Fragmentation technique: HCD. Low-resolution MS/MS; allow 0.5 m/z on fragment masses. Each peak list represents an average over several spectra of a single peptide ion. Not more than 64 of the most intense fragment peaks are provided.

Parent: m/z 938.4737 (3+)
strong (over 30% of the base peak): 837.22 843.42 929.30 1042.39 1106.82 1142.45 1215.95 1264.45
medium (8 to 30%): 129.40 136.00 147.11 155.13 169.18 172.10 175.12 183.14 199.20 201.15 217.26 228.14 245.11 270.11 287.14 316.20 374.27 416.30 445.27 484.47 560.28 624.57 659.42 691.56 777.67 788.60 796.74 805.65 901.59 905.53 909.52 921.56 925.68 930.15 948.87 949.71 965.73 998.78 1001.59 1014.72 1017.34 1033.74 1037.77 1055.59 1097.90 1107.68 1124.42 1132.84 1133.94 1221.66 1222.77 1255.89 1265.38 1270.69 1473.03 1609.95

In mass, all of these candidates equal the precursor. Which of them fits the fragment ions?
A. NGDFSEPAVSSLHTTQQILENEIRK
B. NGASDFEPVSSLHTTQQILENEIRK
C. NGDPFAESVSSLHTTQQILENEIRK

C (NGDPFAESVSSLHTTQQILENEIRK).

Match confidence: near certain, 99%
Peak identities: {"147.11": "y1", "155.13": "b2-NH3", "172.10": "b2", "270.11": "b3-NH3", "287.14": "b3", "416.30": "y3", "659.42": "y5", "788.60": "y6", "805.65": "y13(2+)", "843.42": "y22(3+)", "901.59": "y7", "905.53": "y15(2+)", "998.78": "y17(2+)", "1014.72": "y8", "1042.39": "y18(2+)", "1106.82": "y19(2+)", "1142.45": "y20(2+) or y9", "1215.95": "y21(2+)", "1264.45": "y22(2+)", "1270.69": "y10", "1609.95": "y13"}